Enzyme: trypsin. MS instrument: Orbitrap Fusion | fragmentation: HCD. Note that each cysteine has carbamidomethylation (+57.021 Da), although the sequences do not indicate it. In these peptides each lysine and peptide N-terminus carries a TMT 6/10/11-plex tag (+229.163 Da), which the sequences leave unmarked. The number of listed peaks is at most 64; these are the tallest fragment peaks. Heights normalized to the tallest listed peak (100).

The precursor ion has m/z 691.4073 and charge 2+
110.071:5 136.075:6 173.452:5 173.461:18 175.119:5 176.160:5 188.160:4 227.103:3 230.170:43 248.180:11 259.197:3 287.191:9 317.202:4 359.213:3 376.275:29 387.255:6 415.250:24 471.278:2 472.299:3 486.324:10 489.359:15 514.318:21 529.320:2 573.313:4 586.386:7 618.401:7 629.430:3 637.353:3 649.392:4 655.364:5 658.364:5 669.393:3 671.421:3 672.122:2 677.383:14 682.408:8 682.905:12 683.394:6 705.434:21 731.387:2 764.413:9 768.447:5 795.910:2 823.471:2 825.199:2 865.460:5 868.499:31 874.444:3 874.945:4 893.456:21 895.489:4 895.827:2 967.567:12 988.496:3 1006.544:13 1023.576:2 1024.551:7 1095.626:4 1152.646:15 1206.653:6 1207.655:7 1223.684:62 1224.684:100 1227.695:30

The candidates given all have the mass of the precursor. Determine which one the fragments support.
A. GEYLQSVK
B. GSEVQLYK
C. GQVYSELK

The answer is C.

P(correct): 99%
Assigned peaks: 376.275 y1, 489.359 y2, 618.401 y3, 705.434 y4, 868.499 y5, 967.567 y6, 1095.626 y7, 287.191 b1, 415.250 b2, 514.318 b3, 677.383 b4, 764.413 b5, 893.456 b6, 1006.544 b7, 259.197 a1, 387.255 a2, 486.324 a3, 865.460 a6, 682.408 parent-H2O(2+), 136.075 Y immonium, 230.170 whole tag, 682.905 parent-H2O(2+) isotope